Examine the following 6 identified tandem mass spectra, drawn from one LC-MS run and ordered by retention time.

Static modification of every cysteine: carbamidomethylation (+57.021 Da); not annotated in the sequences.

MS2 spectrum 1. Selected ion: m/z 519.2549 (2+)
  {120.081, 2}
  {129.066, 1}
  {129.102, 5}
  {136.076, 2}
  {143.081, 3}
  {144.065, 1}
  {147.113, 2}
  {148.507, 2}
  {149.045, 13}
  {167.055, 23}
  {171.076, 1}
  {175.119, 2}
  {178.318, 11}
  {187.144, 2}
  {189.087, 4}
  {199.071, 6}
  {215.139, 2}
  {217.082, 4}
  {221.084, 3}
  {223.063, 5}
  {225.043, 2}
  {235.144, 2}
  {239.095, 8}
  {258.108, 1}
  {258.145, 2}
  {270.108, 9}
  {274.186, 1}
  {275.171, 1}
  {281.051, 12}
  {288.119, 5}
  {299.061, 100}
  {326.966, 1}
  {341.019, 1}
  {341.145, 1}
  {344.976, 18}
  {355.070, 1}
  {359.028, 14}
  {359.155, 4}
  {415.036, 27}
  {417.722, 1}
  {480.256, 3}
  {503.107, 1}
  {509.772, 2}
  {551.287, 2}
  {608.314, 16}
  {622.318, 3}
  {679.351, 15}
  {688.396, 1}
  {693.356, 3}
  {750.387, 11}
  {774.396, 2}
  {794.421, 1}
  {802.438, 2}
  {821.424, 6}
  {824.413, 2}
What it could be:
  DTAAAGAAFSR | 0.99
Modifications: none
Formula: C43H68N14O16
Calculated monoisotopic mass: 1036.4938 Da
Matched intensity: 24%
Measured neutral mass: 1036.495 Da
What each peak is:
  {120.081, 2} immonium F
  {129.066, 1} none
  {129.102, 5} none
  {136.076, 2} none
  {143.081, 3} none
  {144.065, 1} none
  {147.113, 2} none
  {148.507, 2} none
  {149.045, 13} none
  {167.055, 23} none
  {171.076, 1} none
  {175.119, 2} y(1)
  {178.318, 11} none
  {187.144, 2} none
  {189.087, 4} a(2)
  {199.071, 6} b(2)-H2O
  {215.139, 2} none
  {217.082, 4} b(2)
  {221.084, 3} none
  {223.063, 5} none
  {225.043, 2} none
  {235.144, 2} none
  {239.095, 8} none
  {258.108, 1} none
  {258.145, 2} none
  {270.108, 9} b(3)-H2O
  {274.186, 1} none
  {275.171, 1} none
  {281.051, 12} none
  {288.119, 5} b(3)
  {299.061, 100} none
  {326.966, 1} none
  {341.019, 1} none
  {341.145, 1} b(4)-H2O
  {344.976, 18} none
  {355.070, 1} none
  {359.028, 14} none
  {359.155, 4} b(4)
  {415.036, 27} none
  {417.722, 1} none
  {480.256, 3} y(4)
  {503.107, 1} none
  {509.772, 2} none
  {551.287, 2} y(5)
  {608.314, 16} y(6)
  {622.318, 3} none
  {679.351, 15} y(7)
  {688.396, 1} none
  {693.356, 3} none
  {750.387, 11} y(8)
  {774.396, 2} none
  {794.421, 1} none
  {802.438, 2} none
  {821.424, 6} y(9)
  {824.413, 2} none

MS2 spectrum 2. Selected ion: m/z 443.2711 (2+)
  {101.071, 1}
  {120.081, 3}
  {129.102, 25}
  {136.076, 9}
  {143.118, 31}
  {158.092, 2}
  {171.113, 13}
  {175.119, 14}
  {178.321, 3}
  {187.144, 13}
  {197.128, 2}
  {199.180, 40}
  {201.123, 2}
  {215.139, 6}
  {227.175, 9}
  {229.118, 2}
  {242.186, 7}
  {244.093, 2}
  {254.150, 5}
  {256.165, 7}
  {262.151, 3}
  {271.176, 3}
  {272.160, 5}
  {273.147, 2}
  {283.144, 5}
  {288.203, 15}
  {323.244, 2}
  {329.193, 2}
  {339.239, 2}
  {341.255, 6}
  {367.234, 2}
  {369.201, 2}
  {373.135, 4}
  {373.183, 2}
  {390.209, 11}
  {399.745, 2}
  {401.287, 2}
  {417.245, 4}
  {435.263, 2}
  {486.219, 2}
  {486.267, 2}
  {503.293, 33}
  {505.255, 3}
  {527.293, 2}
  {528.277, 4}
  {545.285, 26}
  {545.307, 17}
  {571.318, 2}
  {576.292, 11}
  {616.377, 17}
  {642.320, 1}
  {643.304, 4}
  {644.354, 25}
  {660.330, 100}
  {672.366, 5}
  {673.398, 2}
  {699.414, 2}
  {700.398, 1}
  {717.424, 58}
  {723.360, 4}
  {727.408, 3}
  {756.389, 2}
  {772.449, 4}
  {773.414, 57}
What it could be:
  IKVPCLR | 0.98
Modifications: only the fixed ones
Formula: C39H72N12O9S
Calculated monoisotopic mass: 884.5266 Da
Matched intensity: 16%
Measured neutral mass: 884.528 Da
What each peak is:
  {101.071, 1} none
  {120.081, 3} none
  {129.102, 25} none
  {136.076, 9} none
  {143.118, 31} none
  {158.092, 2} y(1)-NH3
  {171.113, 13} none
  {175.119, 14} y(1)
  {178.321, 3} none
  {187.144, 13} none
  {197.128, 2} none
  {199.180, 40} none
  {201.123, 2} none
  {215.139, 6} none
  {227.175, 9} none
  {229.118, 2} none
  {242.186, 7} b(2)
  {244.093, 2} none
  {254.150, 5} none
  {256.165, 7} none
  {262.151, 3} none
  {271.176, 3} y(2)-NH3
  {272.160, 5} none
  {273.147, 2} y(4)^2
  {283.144, 5} none
  {288.203, 15} y(2)
  {323.244, 2} b(3)-H2O
  {329.193, 2} none
  {339.239, 2} none
  {341.255, 6} b(3)
  {367.234, 2} none
  {369.201, 2} none
  {373.135, 4} none
  {373.183, 2} none
  {390.209, 11} none
  {399.745, 2} none
  {401.287, 2} none
  {417.245, 4} none
  {435.263, 2} none
  {486.219, 2} none
  {486.267, 2} none
  {503.293, 33} none
  {505.255, 3} none
  {527.293, 2} none
  {528.277, 4} none
  {545.285, 26} y(4)
  {545.307, 17} none
  {571.318, 2} none
  {576.292, 11} none
  {616.377, 17} none
  {642.320, 1} none
  {643.304, 4} none
  {644.354, 25} y(5)
  {660.330, 100} none
  {672.366, 5} none
  {673.398, 2} none
  {699.414, 2} none
  {700.398, 1} none
  {717.424, 58} none
  {723.360, 4} none
  {727.408, 3} none
  {756.389, 2} none
  {772.449, 4} y(6)
  {773.414, 57} none

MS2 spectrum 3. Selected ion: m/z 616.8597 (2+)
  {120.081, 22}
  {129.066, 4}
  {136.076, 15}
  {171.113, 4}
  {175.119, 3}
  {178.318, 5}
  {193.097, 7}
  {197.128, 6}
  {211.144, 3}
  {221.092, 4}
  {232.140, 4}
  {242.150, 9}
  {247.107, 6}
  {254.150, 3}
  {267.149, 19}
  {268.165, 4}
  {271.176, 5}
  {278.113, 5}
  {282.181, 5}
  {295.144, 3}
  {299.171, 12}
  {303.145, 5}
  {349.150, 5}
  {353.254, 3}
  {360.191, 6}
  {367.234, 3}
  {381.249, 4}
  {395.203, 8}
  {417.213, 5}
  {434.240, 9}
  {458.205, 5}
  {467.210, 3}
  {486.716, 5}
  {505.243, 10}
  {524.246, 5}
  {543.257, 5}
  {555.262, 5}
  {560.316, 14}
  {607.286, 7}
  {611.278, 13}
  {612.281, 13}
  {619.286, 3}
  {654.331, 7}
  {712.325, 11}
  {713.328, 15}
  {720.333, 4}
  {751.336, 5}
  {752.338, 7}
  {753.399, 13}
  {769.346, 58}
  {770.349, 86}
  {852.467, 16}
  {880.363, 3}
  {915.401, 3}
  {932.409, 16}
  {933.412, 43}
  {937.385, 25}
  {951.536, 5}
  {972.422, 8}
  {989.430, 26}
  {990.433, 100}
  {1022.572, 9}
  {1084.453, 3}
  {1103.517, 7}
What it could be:
  LPAVVVVHENR | 0.90
Modifications: none
Formula: C55H93N17O15
Calculated monoisotopic mass: 1231.7037 Da
Matched intensity: 12%
Measured neutral mass: 1231.705 Da
What each peak is:
  {120.081, 22} none
  {129.066, 4} none
  {136.076, 15} none
  {171.113, 4} none
  {175.119, 3} y(1)
  {178.318, 5} none
  {193.097, 7} none
  {197.128, 6} none
  {211.144, 3} b(2)
  {221.092, 4} none
  {232.140, 4} none
  {242.150, 9} none
  {247.107, 6} none
  {254.150, 3} none
  {267.149, 19} none
  {268.165, 4} none
  {271.176, 5} none
  {278.113, 5} none
  {282.181, 5} b(3)
  {295.144, 3} none
  {299.171, 12} none
  {303.145, 5} none
  {349.150, 5} none
  {353.254, 3} a(4)
  {360.191, 6} none
  {367.234, 3} none
  {381.249, 4} b(4)
  {395.203, 8} none
  {417.213, 5} none
  {434.240, 9} none
  {458.205, 5} none
  {467.210, 3} none
  {486.716, 5} none
  {505.243, 10} none
  {524.246, 5} none
  {543.257, 5} none
  {555.262, 5} y(4)
  {560.316, 14} y(10)^2
  {607.286, 7} none
  {611.278, 13} none
  {612.281, 13} none
  {619.286, 3} none
  {654.331, 7} y(5)
  {712.325, 11} none
  {713.328, 15} none
  {720.333, 4} none
  {751.336, 5} none
  {752.338, 7} none
  {753.399, 13} y(6)
  {769.346, 58} none
  {770.349, 86} none
  {852.467, 16} y(7)
  {880.363, 3} none
  {915.401, 3} none
  {932.409, 16} none
  {933.412, 43} none
  {937.385, 25} none
  {951.536, 5} y(8)
  {972.422, 8} none
  {989.430, 26} none
  {990.433, 100} none
  {1022.572, 9} y(9)
  {1084.453, 3} none
  {1103.517, 7} none
Looks chimeric with: FFGCTNPTCK [z=2] - 295.144 (b(2)); 505.243 (y(4)); 619.286 (y(5)); 720.333 (y(6)); 880.363 (y(7)); 937.385 (y(8)); 1084.453 (y(9))

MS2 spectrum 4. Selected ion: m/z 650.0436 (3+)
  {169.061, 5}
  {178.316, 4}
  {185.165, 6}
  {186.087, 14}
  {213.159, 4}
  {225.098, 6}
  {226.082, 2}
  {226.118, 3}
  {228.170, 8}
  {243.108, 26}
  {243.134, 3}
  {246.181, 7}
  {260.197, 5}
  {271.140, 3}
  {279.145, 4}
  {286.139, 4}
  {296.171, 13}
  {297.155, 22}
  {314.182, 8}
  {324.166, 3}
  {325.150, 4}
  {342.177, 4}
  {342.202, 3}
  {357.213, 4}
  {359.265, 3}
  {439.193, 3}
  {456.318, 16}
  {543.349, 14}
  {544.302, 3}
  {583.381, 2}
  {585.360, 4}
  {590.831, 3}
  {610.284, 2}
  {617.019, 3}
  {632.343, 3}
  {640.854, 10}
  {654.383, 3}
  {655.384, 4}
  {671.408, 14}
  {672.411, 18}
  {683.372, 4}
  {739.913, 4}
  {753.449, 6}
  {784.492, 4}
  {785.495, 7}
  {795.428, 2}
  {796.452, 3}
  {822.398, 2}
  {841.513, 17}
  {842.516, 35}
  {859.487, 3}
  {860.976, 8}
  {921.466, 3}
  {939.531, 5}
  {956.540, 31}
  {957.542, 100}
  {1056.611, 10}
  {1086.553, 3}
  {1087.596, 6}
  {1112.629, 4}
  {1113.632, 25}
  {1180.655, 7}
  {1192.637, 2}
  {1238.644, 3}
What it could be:
  VKELIANPSDKPAPEVKI | 0.90
Modifications: none
Formula: C88H150N22O27
Calculated monoisotopic mass: 1947.1041 Da
Matched intensity: 12%
Measured neutral mass: 1947.109 Da
What each peak is:
  {169.061, 5} none
  {178.316, 4} none
  {185.165, 6} none
  {186.087, 14} none
  {213.159, 4} none
  {225.098, 6} none
  {226.082, 2} none
  {226.118, 3} none
  {228.170, 8} b(2)
  {243.108, 26} none
  {243.134, 3} none
  {246.181, 7} none
  {260.197, 5} y(2)
  {271.140, 3} none
  {279.145, 4} none
  {286.139, 4} none
  {296.171, 13} none
  {297.155, 22} none
  {314.182, 8} none
  {324.166, 3} none
  {325.150, 4} none
  {342.177, 4} none
  {342.202, 3} none
  {357.213, 4} b(3)
  {359.265, 3} y(3)
  {439.193, 3} none
  {456.318, 16} none
  {543.349, 14} none
  {544.302, 3} none
  {583.381, 2} b(5)
  {585.360, 4} y(5)
  {590.831, 3} y(11)^2
  {610.284, 2} none
  {617.019, 3} y(17)^3
  {632.343, 3} none
  {640.854, 10} none
  {654.383, 3} none
  {655.384, 4} none
  {671.408, 14} none
  {672.411, 18} none
  {683.372, 4} y(13)^2
  {739.913, 4} y(14)^2
  {753.449, 6} y(7)
  {784.492, 4} none
  {785.495, 7} none
  {795.428, 2} b(15)^2
  {796.452, 3} y(15)^2
  {822.398, 2} none
  {841.513, 17} none
  {842.516, 35} none
  {859.487, 3} none
  {860.976, 8} y(16)^2
  {921.466, 3} none
  {939.531, 5} none
  {956.540, 31} none
  {957.542, 100} none
  {1056.611, 10} none
  {1086.553, 3} none
  {1087.596, 6} none
  {1112.629, 4} none
  {1113.632, 25} none
  {1180.655, 7} y(11)
  {1192.637, 2} none
  {1238.644, 3} none
Looks chimeric with: ANGVDGLQSPIVK [z=2] - 186.087 (b(2)); 243.108 (b(3)); 246.181 (y(2)); 342.177 (b(4)); 456.318 (y(4)); 543.349 (y(5)); 671.408 (y(6)); 784.492 (y(7)); 841.513 (y(8)); 956.540 (y(9)); 1112.629 (y(11))

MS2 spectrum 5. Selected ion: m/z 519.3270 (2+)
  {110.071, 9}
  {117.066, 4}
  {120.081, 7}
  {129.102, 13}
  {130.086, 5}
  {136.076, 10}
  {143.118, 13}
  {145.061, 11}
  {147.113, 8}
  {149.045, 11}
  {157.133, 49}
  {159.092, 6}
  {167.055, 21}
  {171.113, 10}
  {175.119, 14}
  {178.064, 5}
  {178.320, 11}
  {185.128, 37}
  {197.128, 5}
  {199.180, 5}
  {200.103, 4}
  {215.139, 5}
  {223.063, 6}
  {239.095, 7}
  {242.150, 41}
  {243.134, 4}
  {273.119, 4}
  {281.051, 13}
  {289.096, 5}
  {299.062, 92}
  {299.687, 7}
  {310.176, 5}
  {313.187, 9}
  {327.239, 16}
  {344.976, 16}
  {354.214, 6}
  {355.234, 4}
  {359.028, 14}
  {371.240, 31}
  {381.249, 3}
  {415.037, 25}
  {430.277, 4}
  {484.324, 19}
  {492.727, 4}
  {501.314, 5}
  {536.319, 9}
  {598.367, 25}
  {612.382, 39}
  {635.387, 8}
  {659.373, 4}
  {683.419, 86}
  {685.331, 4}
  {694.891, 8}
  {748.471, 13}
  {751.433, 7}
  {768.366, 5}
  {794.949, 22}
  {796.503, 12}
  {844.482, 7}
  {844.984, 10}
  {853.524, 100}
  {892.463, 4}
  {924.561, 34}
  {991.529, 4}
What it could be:
  LAGLAQIPVR | 0.99
Modifications: none
Formula: C47H84N14O12
Calculated monoisotopic mass: 1036.6393 Da
Matched intensity: 54%
Measured neutral mass: 1036.639 Da
What each peak is:
  {110.071, 9} none
  {117.066, 4} none
  {120.081, 7} none
  {129.102, 13} none
  {130.086, 5} none
  {136.076, 10} none
  {143.118, 13} internal-GL-CO
  {145.061, 11} none
  {147.113, 8} none
  {149.045, 11} none
  {157.133, 49} a(2)
  {159.092, 6} none
  {167.055, 21} none
  {171.113, 10} internal-GL
  {175.119, 14} y(1)
  {178.064, 5} none
  {178.320, 11} none
  {185.128, 37} b(2)
  {197.128, 5} internal-PV
  {199.180, 5} none
  {200.103, 4} internal-AQ
  {215.139, 5} none
  {223.063, 6} none
  {239.095, 7} none
  {242.150, 41} b(3)
  {243.134, 4} none
  {273.119, 4} none
  {281.051, 13} none
  {289.096, 5} none
  {299.062, 92} none
  {299.687, 7} none
  {310.176, 5} none
  {313.187, 9} internal-LAQ
  {327.239, 16} a(4)
  {344.976, 16} none
  {354.214, 6} y(3)-NH3
  {355.234, 4} b(4)
  {359.028, 14} none
  {371.240, 31} y(3)
  {381.249, 3} none
  {415.037, 25} none
  {430.277, 4} none
  {484.324, 19} y(4)
  {492.727, 4} none
  {501.314, 5} none
  {536.319, 9} b(6)-H2O
  {598.367, 25} none
  {612.382, 39} y(5)
  {635.387, 8} none
  {659.373, 4} none
  {683.419, 86} y(6)
  {685.331, 4} none
  {694.891, 8} none
  {748.471, 13} none
  {751.433, 7} none
  {768.366, 5} none
  {794.949, 22} none
  {796.503, 12} y(7)
  {844.482, 7} none
  {844.984, 10} none
  {853.524, 100} y(8)
  {892.463, 4} none
  {924.561, 34} y(9)
  {991.529, 4} none

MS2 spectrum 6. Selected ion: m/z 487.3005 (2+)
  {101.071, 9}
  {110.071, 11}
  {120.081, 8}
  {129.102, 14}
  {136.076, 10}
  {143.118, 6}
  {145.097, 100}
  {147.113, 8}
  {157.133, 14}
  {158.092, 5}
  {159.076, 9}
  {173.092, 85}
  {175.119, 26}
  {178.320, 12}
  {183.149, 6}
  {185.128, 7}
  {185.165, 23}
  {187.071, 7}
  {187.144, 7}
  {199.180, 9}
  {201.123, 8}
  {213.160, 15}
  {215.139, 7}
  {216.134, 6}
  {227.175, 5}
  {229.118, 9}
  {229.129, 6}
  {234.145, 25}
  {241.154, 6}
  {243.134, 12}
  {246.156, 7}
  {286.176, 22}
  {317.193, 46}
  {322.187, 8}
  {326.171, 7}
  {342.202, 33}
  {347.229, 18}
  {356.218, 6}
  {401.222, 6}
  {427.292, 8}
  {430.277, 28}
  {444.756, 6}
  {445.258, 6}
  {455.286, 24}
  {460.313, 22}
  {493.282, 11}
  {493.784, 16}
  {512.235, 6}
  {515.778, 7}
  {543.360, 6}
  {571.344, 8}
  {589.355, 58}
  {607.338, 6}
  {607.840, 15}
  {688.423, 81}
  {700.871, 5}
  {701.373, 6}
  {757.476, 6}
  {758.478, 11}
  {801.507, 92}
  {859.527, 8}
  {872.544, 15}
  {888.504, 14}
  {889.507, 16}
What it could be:
  TALVELISK | 0.99
Modifications: none
Formula: C44H80N10O14
Calculated monoisotopic mass: 972.5855 Da
Matched intensity: 63%
Measured neutral mass: 972.586 Da
What each peak is:
  {101.071, 9} none
  {110.071, 11} none
  {120.081, 8} none
  {129.102, 14} y(1)-H2O
  {136.076, 10} none
  {143.118, 6} none
  {145.097, 100} a(2)
  {147.113, 8} y(1)
  {157.133, 14} none
  {158.092, 5} none
  {159.076, 9} none
  {173.092, 85} b(2)
  {175.119, 26} none
  {178.320, 12} none
  {183.149, 6} none
  {185.128, 7} none
  {185.165, 23} internal-LV-CO
  {187.071, 7} none
  {187.144, 7} none
  {199.180, 9} internal-LI-CO
  {201.123, 8} internal-IS
  {213.160, 15} internal-LV
  {215.139, 7} internal-EL-CO
  {216.134, 6} y(2)-H2O
  {227.175, 5} internal-LI
  {229.118, 9} internal-VE
  {229.129, 6} none
  {234.145, 25} y(2)
  {241.154, 6} none
  {243.134, 12} internal-EL
  {246.156, 7} none
  {286.176, 22} b(3)
  {317.193, 46} none
  {322.187, 8} none
  {326.171, 7} none
  {342.202, 33} internal-LVE
  {347.229, 18} y(3)
  {356.218, 6} internal-ELI
  {401.222, 6} none
  {427.292, 8} none
  {430.277, 28} none
  {444.756, 6} none
  {445.258, 6} none
  {455.286, 24} internal-LVEL
  {460.313, 22} y(4)
  {493.282, 11} none
  {493.784, 16} none
  {512.235, 6} none
  {515.778, 7} none
  {543.360, 6} none
  {571.344, 8} y(5)-H2O
  {589.355, 58} y(5)
  {607.338, 6} none
  {607.840, 15} none
  {688.423, 81} y(6)
  {700.871, 5} none
  {701.373, 6} none
  {757.476, 6} none
  {758.478, 11} none
  {801.507, 92} y(7)
  {859.527, 8} none
  {872.544, 15} y(8)
  {888.504, 14} none
  {889.507, 16} none
Looks chimeric with: LAHLRPAEPIDADLIAAR [z=4] - 175.119 (y(1)); 185.128 (b(2)); 246.156 (y(2)); 317.193 (y(3)); 322.187 (b(3)); 430.277 (y(4)); 543.360 (y(5)); 888.504 (b(8))

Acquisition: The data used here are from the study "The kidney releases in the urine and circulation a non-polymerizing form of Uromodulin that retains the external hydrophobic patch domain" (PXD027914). The study asks whether a non-polymerizing form of uromodulin that keeps the external hydrophobic patch (THP+EHP) exists in urine and serum. Uromodulin was immunoprecipitated from human urine (after removing polymerizing THP) or from serum and digested with trypsin or chymotrypsin to map its C terminus by LC-MS/MS with different fragmentation modes. The sample: organism: Homo sapiens; method: Orbitrap Fusion Lumos, trypsin digest, EThcD. Digest: trypsin. Fragmentation by HCD.